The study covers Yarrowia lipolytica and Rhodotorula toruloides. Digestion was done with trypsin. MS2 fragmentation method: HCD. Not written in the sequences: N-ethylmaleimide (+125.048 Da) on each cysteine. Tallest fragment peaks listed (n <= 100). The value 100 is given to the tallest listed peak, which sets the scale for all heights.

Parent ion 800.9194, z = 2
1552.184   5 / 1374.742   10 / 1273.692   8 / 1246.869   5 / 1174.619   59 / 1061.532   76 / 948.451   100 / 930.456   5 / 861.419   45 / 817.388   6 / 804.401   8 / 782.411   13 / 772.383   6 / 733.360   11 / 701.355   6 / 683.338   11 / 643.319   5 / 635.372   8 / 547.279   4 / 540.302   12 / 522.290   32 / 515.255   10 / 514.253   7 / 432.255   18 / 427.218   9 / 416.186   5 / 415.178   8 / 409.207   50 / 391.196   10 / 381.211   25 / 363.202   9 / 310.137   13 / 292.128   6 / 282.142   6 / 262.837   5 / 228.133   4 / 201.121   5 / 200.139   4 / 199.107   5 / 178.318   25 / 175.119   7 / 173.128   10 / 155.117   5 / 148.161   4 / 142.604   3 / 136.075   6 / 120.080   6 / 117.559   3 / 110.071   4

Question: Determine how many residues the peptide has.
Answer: Number of residues: 15.

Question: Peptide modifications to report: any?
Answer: No, none.

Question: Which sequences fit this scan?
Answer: EPTVLLSGAWDGTVR [99%]

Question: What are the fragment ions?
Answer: internal TV-CO 173.13, y1 175.12, a2 199.11, internal TV 201.12, b3-H2O 310.14, b4-H2O 409.21, b4 427.22, y4 432.26, b5-H2O 522.29, b5 540.30, y5 547.28, b6-H2O 635.37, y6 733.36, y7 804.40, y8 861.42, y9 948.45, y10 1061.53, y11 1174.62, y12 1273.69, y13 1374.74